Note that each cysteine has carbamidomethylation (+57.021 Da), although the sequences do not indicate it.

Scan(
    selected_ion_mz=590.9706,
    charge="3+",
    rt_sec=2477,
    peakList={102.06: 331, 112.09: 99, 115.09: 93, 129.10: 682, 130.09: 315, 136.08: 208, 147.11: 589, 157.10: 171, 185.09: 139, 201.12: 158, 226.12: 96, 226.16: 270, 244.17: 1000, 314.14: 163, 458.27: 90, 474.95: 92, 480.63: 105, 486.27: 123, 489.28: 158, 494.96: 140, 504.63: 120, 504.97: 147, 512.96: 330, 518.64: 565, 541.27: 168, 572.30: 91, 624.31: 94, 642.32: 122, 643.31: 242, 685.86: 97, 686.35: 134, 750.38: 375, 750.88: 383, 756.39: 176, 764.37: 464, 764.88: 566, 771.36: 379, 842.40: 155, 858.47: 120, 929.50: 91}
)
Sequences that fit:
* SPRAETEAAESRLEPK (prob. 0.99)
Mods: none | Error: -0.5 ppm | Matched intensity: 62% | Bond coverage: 9 of 15 | Organism: Mus musculus | Precursor neutral mass: 1769.890 Da | Order not fixed by the main ion series: S1-P2, R3-E5, E10-R12, L13-E14
Ion assignments: imm E (102.06); imm R-NH3 (112.09); y1-H2O (129.10); y1-NH3 (130.09); y1 (147.11); a2 (157.10); b2 (185.09); y2-H2O (226.16); y2 (244.17); int ESRL (486.27); b5 (541.27); b6-H2O (624.31); b6 (642.32); b12 2+ (643.31); b14 2+ (764.37); b14 2+ 13C (764.88); b7 (771.36); b8 (842.40); y7 (858.47); y8 (929.50)

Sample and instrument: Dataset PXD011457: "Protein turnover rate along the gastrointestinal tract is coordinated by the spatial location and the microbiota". Sample organism: Mus musculus. The study measures protein turnover and expression of intestinal epithelial cell proteins in mice by in vivo stable isotope labelling over time. Five intestinal segments are compared, and germ-free mice are compared with conventionally raised mice. Sample conditions: fraction: SAX fraction pH 11. The proteins underwent trypsin digestion. MS/MS fragmentation: HCD.